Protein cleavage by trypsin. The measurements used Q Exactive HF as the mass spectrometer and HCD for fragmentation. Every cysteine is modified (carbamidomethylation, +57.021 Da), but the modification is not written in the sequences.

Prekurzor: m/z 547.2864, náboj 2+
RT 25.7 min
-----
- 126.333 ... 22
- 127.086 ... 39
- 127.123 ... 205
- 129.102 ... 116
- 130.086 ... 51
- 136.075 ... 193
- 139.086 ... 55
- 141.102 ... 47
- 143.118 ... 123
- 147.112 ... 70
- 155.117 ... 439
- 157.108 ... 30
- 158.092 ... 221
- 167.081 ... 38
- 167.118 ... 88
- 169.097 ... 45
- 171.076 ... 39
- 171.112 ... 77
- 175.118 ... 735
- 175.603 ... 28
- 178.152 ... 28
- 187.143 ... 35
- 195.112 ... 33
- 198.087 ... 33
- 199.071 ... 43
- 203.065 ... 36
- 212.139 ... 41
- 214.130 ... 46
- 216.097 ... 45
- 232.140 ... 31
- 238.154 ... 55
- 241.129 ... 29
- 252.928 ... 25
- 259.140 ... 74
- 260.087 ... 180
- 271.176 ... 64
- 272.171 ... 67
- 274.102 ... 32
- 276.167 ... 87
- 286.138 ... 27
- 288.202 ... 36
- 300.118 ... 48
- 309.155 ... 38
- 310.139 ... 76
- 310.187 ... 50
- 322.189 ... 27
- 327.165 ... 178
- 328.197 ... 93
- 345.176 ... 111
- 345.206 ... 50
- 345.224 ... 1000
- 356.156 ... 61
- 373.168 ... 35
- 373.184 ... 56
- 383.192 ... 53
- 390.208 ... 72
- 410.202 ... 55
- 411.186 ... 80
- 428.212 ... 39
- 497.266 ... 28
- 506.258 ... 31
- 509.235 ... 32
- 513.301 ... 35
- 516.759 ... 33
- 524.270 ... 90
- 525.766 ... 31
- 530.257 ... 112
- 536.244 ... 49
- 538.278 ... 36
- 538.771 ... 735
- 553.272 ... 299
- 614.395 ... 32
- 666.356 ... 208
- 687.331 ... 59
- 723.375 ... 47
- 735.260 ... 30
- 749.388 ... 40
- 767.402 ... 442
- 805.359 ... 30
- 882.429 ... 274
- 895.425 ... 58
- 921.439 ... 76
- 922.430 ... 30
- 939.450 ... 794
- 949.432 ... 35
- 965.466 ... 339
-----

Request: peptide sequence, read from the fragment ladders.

Precursor at m/z 547.2864 and 2+, hence neutral mass 1092.558 Da.

y ions in order from the C-terminus, measured from water plus a proton (19.018):
y1 175.118: +156.100 = R
y2 276.167: +101.049 = T
y3 390.208: +114.041 = N
y4 553.272: +163.064 = Y
y5 666.356: +113.084 = L/I
y6 767.402: +101.046 = T
y7 882.429: +115.027 = D
y8 939.450: +57.021 = G
The gap from the last y ion to the whole peptide (MH+) is 154.12, which corresponds to K with the terminal +26.02

b ions in order from the N-terminus, measured from a proton (1.007):
b1 155.117: +154.110 = K with the terminal +26.02
b2 212.139: +57.022 = G
b3 327.165: +115.026 = D
b4 428.212: +101.047 = T

It matches [Delta:H(2)C(2)]-KGDTIYNTR, which is 1092.556 Da by calculation. These steps cannot tell L from I.

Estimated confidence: high
Peaks accounted for:
a1+: 127.123
imm. Y: 136.075
b1+: 155.117
y1-H2O+: 157.108
y1-NH3+: 158.092
y1+: 175.118
b2-NH3+: 195.112
internal-NT-H2O: 198.087
b2+: 212.139
internal-NT: 216.097
y2-NH3+: 259.140
internal-GDT: 274.102
y2+: 276.167
b3-H2O+: 309.155
b3-NH3+: 310.139
b3+: 327.165
y3-NH3+: 373.184
y3+: 390.208
b4-H2O+: 410.202
b4-NH3+: 411.186
b4+: 428.212
b5-NH3+: 524.270
y4-NH3+: 536.244
prec-H2O++: 538.278
prec-NH3++: 538.771
y4+: 553.272
y5+: 666.356
b6-NH3+: 687.331
y6-H2O+: 749.388
y6+: 767.402
y7+: 882.429
y8-H2O+: 921.439
y8-NH3+: 922.430
y8+: 939.450